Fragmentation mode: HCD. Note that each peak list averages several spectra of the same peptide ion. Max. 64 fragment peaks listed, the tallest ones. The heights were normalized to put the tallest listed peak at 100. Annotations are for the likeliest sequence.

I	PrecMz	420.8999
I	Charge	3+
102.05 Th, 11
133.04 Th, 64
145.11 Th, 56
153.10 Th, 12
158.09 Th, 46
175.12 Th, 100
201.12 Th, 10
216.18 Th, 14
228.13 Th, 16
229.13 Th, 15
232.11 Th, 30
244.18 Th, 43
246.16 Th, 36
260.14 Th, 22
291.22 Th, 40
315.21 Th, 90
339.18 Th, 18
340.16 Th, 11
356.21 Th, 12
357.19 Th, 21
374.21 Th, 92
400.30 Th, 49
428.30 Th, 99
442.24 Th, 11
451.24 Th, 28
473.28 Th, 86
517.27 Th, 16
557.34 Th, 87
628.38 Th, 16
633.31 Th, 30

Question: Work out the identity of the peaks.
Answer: 175.12 -> y1 +R, 246.16 -> y2 +A, 374.21 -> y3 +Q, 473.28 -> y4 +V, 633.31 -> y5 +C(+57.02), 244.18 -> b1 +(+144.10)-V, 315.21 -> b2 +A, 428.30 -> b3 +L, 557.34 -> b4 +E, 628.38 -> b5 +A, 158.09 -> y1-NH3, 229.13 -> y2-NH3, 356.21 -> y3-H2O, 357.19 -> y3-NH3, 216.18 -> a1, 400.30 -> a3, 228.13 -> int VQ, 102.05 -> Imm-E, 133.04 -> Imm-C(cam), 145.11 -> intact tag

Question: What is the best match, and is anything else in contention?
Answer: (+144.10)-VALEAC(+57.02)VQAR (prob. 99%)